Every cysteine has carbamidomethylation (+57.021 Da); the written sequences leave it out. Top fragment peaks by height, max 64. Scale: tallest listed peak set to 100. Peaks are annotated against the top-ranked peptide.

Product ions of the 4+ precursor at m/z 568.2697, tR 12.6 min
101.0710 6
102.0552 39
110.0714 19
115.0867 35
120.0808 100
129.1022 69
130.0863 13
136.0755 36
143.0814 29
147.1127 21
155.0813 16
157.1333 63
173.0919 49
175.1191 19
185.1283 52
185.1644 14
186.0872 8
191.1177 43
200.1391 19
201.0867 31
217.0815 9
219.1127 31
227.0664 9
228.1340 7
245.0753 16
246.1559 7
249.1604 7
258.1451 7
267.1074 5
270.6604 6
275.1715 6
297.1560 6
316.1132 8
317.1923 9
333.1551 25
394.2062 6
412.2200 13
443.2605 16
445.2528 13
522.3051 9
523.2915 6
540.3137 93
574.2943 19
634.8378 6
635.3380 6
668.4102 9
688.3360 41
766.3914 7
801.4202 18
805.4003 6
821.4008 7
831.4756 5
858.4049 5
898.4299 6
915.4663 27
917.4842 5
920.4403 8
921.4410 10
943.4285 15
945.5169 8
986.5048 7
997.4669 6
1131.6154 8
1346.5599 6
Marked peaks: y5 at 540.31, y1-H2O at 129.10, a2 at 157.13, b2 at 185.13, imm E at 102.06, imm Y at 136.08, y1 at 147.11, imm H at 110.07, y4 at 443.26, y16 2+ at 943.43, y1-NH3 at 130.09, y6 at 668.41, int. AEN[+0.9840] at 316.11, y8 at 945.52, y10 at 1131.62, y2-NH3 at 258.15, y14 2+ at 821.40, y5 2+ at 270.66, imm Q at 101.07, int. PPAQ at 394.21, y2 at 275.17, y5-NH3 at 523.29, y11 2+ 13C at 635.34, y11 2+ at 634.84, int. PAQ at 297.16, y7 at 831.48
Top candidate: IAAEN[+0.9840]EEDEHSVNYKPPAQK
P(correct): 0.99
Modified residues: deamidation on N5
Formula: C97H148N26O37
Precursor error: -0.1 ppm
Intensity explained: 44%
Taxon: Homo sapiens
Measured neutral mass: 2269.050 Da

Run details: The sample was taken from Homo sapiens. Brain homogenized in SDS buffer, ultracentrifuged; pellet solubilized in formic acid; reduced, alkylated, trypsin digested; ERLIC (amine column) fractionation into ~26 fractions; nano C18 LC on Q Exactive, data-dependent HCD top10. Conditions of this sample: run type: fraction series; material: post-mortem brain tissue; clinical group: dementia; fraction: ERLIC fraction 11. Precursors were fragmented using HCD.